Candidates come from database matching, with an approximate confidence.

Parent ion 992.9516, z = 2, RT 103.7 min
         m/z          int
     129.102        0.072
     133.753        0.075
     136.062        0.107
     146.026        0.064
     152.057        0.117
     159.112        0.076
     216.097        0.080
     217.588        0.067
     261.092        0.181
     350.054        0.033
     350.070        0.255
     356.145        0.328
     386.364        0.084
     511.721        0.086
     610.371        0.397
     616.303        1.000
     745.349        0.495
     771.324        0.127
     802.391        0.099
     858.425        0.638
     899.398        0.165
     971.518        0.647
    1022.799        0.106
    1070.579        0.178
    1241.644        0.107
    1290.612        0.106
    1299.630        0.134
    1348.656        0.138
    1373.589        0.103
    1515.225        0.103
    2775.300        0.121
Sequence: LGADEDS[Phospho]FVILEPETNR, probability 0.90
Modifications: phosphorylation on S7 | Precursor mass error: +3.0 ppm | Cleavages seen: 5 of 16 | Observed mass: 1983.889 Da | Residues the ladder does not order: L1-F8, P13-R17
Ion assignments: 616.303 -> y5, 971.518 -> y8, 858.425 -> y7, 745.349 -> y6, 356.145 -> int EPE, 1070.579 -> y9, 899.398 -> y15-17(2+), 216.097 -> int TN

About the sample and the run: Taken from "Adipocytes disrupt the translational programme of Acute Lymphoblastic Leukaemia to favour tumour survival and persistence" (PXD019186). The sample was obtained from Homo sapiens. Sample details: strain: Nalm-6; material: leukaemia cells isolated from co-culture; health: acute lymphoblastic leukaemia; medium: RPMI 1640 with 10% FBS; extract: phosphopeptides (TiO2 enrichment). Enzymatic digestion was performed using trypsin. The instrument in this experiment was Q Exactive.